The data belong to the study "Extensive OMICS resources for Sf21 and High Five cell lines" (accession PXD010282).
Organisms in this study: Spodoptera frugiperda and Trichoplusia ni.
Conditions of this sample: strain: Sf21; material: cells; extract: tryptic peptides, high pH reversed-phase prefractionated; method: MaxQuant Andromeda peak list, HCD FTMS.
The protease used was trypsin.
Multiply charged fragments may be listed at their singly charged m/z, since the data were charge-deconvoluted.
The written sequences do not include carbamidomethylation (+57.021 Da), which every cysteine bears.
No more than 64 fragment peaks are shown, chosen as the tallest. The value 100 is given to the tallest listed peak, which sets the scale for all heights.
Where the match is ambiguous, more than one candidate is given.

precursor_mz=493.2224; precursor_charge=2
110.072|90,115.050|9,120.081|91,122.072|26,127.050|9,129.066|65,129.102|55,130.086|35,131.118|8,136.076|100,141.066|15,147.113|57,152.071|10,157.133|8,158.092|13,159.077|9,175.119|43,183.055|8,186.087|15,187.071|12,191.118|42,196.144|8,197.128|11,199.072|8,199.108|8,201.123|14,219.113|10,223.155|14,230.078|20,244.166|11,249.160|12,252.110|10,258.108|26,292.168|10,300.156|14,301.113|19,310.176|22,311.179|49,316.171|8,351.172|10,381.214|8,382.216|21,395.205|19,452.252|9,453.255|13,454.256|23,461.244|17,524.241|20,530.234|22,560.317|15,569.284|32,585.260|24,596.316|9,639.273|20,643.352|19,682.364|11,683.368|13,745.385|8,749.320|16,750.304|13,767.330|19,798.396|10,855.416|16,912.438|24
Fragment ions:
immonium F 120.081
immonium Y 136.076
y1-NH3 158.092
y1 175.119
a2 191.118
b2 219.113
y3 395.205
y4 524.241
y5 639.273
y6-H2O 749.320
y6-NH3 750.304
y6 767.330
Likeliest peptide: AFQDEGYR
Reliability: 98%
Modifications: none | Chemical formula: C43H60N12O15 | Theoretical neutral mass: 984.4301 Da | Precursor error: +0.1 ppm | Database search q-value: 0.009 | Precursor neutral mass: 984.430 Da | Stretches of unproven order: A1-F2, G6-Y7